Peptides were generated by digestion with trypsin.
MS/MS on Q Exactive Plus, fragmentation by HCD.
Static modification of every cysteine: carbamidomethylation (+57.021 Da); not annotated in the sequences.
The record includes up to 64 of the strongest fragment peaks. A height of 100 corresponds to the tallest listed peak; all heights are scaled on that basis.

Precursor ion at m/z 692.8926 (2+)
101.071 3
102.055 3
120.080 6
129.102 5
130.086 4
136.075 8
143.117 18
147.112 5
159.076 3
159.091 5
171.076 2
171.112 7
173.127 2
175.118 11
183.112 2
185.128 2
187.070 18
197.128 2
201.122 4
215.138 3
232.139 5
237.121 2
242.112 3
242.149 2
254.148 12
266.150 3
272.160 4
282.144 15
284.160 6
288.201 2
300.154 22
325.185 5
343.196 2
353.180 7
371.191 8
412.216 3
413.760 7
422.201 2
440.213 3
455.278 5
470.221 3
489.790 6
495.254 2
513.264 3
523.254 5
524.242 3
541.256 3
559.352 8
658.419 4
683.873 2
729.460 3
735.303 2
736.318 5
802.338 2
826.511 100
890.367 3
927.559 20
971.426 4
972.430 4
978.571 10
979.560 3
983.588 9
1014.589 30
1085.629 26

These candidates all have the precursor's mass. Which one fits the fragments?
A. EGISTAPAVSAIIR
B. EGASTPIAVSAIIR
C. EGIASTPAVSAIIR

C, which is EGIASTPAVSAIIR. Totals of matched b and y ions: 10 for A, 6 for B and 13 for C.

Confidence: high, 99%
Fragment assignments:
102.055  a1+
143.117  internal GI-CO
159.076  a2+
171.112  internal GI
175.118  y1+
185.128  internal IA
187.070  b2+
242.149  internal GIA
272.160  a3+
282.144  b3-H2O+
288.201  y2+
300.154  b3+
343.196  a4+
353.180  b4-H2O+
371.191  b4+
413.760  y8++
440.213  b5-H2O+
455.278  y9-H2O++
541.256  b6-H2O+
559.352  y5+
658.419  y6+
729.460  y7+
826.511  y8+
927.559  y9+
1014.589  y10+
1085.629  y11+